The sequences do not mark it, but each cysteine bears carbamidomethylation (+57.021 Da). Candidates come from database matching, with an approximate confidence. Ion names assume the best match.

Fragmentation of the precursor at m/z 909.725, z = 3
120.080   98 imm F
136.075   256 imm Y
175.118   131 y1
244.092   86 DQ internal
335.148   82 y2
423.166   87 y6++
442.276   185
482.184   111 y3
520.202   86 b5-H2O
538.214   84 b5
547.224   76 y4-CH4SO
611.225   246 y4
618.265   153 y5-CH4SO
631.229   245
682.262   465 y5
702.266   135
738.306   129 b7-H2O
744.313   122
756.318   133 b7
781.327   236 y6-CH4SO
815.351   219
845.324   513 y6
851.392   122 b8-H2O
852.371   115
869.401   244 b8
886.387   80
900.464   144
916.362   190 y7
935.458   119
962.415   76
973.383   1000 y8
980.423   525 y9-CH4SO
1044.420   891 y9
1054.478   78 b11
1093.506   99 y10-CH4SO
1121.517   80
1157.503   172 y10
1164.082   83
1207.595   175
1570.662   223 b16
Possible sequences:
#1 TSEGYFALGGASDQDAIAGAYAEM[Oxidation]CR: 99%
Modified residues: oxidation on M24 | Chemical formula: C114H171N31O43S2 | Calculated monoisotopic mass: 2726.1588 Da | Explained intensity: 79% | Bonds covered: 14 of 25 | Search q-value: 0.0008 | Taxon: Nitrososphaera viennensis | Precursor neutral mass: 2726.153 Da

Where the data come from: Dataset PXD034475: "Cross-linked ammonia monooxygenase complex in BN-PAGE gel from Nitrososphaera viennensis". The sample was obtained from Nitrososphaera viennensis EN76. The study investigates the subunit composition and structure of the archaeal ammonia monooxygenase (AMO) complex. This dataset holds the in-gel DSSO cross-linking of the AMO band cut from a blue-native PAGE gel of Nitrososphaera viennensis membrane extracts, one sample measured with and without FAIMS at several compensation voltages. Sample conditions: strain: EN76; material: membrane protein complex (ammonia monooxygenase band); treatment: DSSO cross-linking; medium: freshwater medium with ammonium chloride and pyruvate, continuous culture; extract: DDM membrane extract, BN-PAGE band 7. Digestion: trypsin. The measurements used Q Exactive HF as the mass spectrometer and HCD for fragmentation.